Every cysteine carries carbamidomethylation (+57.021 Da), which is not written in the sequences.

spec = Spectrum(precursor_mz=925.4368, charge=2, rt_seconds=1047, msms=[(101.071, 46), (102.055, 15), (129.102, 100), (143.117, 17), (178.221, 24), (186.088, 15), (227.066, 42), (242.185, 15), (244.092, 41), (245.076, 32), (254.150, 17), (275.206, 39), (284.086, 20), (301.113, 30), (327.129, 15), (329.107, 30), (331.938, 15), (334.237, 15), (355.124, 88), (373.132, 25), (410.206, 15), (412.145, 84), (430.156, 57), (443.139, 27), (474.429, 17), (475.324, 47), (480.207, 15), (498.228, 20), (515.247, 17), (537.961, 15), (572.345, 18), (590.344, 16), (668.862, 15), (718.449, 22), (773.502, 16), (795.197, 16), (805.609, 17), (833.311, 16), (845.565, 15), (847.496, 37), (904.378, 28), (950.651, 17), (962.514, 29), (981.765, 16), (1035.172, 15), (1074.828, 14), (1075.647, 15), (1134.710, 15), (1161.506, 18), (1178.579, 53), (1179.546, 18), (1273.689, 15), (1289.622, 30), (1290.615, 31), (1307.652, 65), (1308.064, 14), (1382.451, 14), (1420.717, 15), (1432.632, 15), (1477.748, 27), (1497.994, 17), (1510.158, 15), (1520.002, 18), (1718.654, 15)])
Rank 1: EDQGIETDDEKDSLKK [secure]
Mods: none
Molecular formula: C75H124N20O34
Calculated monoisotopic mass: 1848.8589 Da
Error: +0.1 ppm
Bonds covered: 11 of 15
Explained peaks:
101.071 → Imm-Q
102.055 → a1
129.102 → y1-18
186.088 → internal QG
227.066 → b2-18
242.185 → internal LK
244.092 → internal DQ
245.076 → b2
275.206 → y2
301.113 → internal DQG
355.124 → b3-18
373.132 → b3
412.145 → b4-18
430.156 → b4
475.324 → y4
572.345 → y5-18
590.344 → y5
718.449 → y6
847.496 → y7
962.514 → y8
1178.579 → y10
1289.622 → y11-18
1290.615 → y11-17
1307.652 → y11
1420.717 → y12
1477.748 → y13

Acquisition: Conditions of this sample: run type: standard. Fragmentation type: HCD. These are synthetic peptides, not a digest.